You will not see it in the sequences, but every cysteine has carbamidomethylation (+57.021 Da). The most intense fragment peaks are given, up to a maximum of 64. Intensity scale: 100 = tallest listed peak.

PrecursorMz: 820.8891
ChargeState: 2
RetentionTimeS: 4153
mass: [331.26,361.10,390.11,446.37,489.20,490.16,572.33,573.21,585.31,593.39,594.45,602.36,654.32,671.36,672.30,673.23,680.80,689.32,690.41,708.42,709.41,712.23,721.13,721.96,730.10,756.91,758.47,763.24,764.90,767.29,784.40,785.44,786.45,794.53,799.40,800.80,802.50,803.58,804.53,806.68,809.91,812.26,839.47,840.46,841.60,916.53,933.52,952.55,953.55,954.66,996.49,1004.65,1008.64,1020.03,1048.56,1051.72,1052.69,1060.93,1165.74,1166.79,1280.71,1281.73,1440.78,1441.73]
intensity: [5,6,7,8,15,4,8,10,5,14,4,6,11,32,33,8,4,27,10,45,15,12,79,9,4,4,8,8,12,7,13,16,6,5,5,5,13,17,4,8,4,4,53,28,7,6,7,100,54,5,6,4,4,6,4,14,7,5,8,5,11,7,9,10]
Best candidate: SICDNVLMDFDALK
Probability correct: 99%
Modified residues: only the fixed ones
Formula: C70H113N17O24S2
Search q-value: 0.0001
Measured neutral mass: 1639.764 Da
Residues the ladder does not order: S1-I2, A12-K14
Annotated peaks: 952.55: y8, 721.13: y12^2+, 953.55: y8 M+1, 839.47: y7, 708.42: y6, 672.30: b6-NH3, 671.36: b6-H2O, 840.46: y7 M+1, 689.32: b6, 785.44: b7-NH3, 709.41: y6 M+1, 593.39: y5, 1051.72: y9, 784.40: b7-H2O, 802.50: b7, 1280.71: y11, 573.21: b5-NH3, 1441.73: y12 M+1, 1440.78: y12, 673.23: b6-NH3 M+1, 446.37: y4, 1165.74: y10, 572.33: b5-H2O, 933.52: b8, 1052.69: y9 M+1, 1281.73: y11 M+1, 361.10: b3, 786.45: b7-NH3 M+1, 916.53: b8-NH3, 331.26: y3, 1166.79: y10 M+1, 1048.56: b9, 594.45: y5 M+1

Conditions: In terms of species, the sample is from Trypanosoma brucei brucei TREU927. Sample details: strain: TREU927; material: affinity-purified mitoribosomal small subunit assembly intermediate. Proteins were proteolysed with trypsin. Recorded on LTQ Orbitrap Elite. Fragments were measured at unit resolution, so match them within 0.5 m/z.